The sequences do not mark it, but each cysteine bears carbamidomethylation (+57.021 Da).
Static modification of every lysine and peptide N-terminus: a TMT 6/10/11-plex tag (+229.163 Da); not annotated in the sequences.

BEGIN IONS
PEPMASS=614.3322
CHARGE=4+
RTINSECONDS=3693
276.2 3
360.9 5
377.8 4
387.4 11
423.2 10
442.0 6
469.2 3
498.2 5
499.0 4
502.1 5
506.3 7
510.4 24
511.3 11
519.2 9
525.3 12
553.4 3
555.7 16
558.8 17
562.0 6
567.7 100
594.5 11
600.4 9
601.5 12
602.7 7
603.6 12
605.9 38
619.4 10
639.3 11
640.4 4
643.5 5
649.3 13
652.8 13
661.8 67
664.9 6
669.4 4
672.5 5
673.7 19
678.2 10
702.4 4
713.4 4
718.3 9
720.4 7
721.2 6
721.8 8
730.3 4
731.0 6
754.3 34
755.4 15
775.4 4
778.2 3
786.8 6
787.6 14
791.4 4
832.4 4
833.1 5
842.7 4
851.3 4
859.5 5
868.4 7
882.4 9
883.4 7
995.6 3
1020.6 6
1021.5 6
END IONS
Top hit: IYLTADNLVLNLQDESFTR
Estimated probability: 0.99
Modified residues: only the fixed ones | Chemical formula: C107[13C]4H177N26[15N]O35 | Monoisotopic mass: 2453.3005 Da | Error: -0.3 ppm | Bond coverage: 14 of 18 | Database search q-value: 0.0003 | From protein: Prohibitin-2 (PHB2, Q99623) | Neutral mass: 2453.300 Da | Residues whose order the peaks leave open: I1-Y2, D6-N7, V9-L10, T18-R19
Fragment assignments: 276.2: y2, 423.2: y3, 510.4: y4, 639.3: y5, 754.3: y6, 882.4: y7, 995.6: y8, 555.7: y9²⁺, 661.8: y11²⁺, 718.3: y12²⁺, 832.4: y14²⁺, 506.3: b2, 619.4: b3, 720.4: b4, 791.4: b5, 1020.6: b7, 673.7: b10²⁺, 702.4: b4-H2O, 511.3: y4 isotope, 640.4: y5 isotope, 755.4: y6 isotope

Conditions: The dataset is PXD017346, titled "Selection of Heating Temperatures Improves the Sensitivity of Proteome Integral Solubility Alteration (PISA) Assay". Sample organism: Homo sapiens. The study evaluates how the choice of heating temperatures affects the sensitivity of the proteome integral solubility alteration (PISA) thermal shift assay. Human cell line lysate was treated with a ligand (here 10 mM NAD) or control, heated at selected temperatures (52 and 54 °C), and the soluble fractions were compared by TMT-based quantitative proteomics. Sample conditions: material: cell line lysate. The protease used was trypsin. Data were collected with CID fragmentation on Orbitrap Fusion. Fragment tolerance: 0.5 m/z.